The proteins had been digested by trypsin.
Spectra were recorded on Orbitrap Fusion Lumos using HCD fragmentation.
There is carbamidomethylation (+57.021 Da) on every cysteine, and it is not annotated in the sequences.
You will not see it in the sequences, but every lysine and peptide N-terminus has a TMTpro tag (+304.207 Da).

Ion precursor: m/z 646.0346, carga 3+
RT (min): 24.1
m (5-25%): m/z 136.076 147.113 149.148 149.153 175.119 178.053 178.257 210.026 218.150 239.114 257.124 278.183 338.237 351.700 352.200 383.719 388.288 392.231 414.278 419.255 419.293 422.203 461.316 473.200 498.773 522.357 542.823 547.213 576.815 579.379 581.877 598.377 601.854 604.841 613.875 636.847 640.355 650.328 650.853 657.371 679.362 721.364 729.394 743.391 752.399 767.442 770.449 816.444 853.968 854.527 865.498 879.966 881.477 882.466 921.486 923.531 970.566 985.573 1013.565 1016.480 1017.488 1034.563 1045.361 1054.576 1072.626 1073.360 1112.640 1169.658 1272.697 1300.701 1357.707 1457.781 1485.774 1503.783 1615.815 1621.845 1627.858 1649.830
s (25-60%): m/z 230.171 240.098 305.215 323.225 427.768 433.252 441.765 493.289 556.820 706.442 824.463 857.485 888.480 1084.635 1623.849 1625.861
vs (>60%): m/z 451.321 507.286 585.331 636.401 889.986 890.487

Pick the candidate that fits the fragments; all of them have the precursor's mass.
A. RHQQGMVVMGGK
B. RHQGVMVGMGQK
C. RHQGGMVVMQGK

Best fit: B
b and y ions with a match: 5 for A, 23 for B and 12 for C.

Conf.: 0.99
Assigned peaks: y1 451.32; y2 579.38; y3 636.40; y4 767.44; y5 824.46; y6 923.53; y7 1054.58; b1 461.32; b2 598.38; b4^2+ 392.23; b5^2+ 441.77; b6 1013.57; b6^2+ 507.29; b7 1112.64; b7^2+ 556.82; b8 1169.66; b8^2+ 585.33; b9 1300.70; b9^2+ 650.85; b10 1357.71; b10^2+ 679.36; b11 1485.77; b11^2+ 743.39; b4-NH3^2+ 383.72; b5-NH3 865.50; b5-NH3^2+ 433.25; b6-NH3^2+ 498.77; b8-NH3^2+ 576.82; a6 985.57; a7 1084.64; a9 1272.70; a11 1457.78; precursor-NH3^3+ 640.36; intact tag 305.22